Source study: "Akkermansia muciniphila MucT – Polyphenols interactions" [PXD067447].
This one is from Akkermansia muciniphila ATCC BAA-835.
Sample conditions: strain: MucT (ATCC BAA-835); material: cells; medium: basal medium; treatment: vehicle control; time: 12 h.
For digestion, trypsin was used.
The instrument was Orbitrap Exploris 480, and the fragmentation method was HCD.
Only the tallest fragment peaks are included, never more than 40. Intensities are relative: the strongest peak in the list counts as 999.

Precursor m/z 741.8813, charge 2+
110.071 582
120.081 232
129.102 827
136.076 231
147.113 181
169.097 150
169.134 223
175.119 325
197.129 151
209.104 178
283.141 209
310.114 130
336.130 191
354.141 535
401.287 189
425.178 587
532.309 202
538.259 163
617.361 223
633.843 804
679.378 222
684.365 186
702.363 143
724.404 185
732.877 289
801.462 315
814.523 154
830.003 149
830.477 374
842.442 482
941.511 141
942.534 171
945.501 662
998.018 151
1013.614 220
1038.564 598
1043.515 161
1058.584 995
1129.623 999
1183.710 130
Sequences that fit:
- DTHALDNVTDLIR - 99%
Modified residues: none
Precursor error: +0.4 ppm
Intensity explained: 56%
Cleavages seen: 9 of 12
From protein: von Willebrand factor type A (Amuc_1777, B2UMN9)
Organism: Akkermansia muciniphila
Termini: one end was not made by the enzyme
Peaks accounted for: 110.07: H immonium, 175.12: y1, 209.10: int(HA), 336.13: b3-H2O, 354.14: b3, 401.29: y3, 425.18: b4, 538.26: b5, 617.36: y5, 633.84: y11++, 684.37: y12++, 732.88: precursor-H2O++, 830.48: y7, 945.50: y8, 1058.58: y9, 1129.62: y10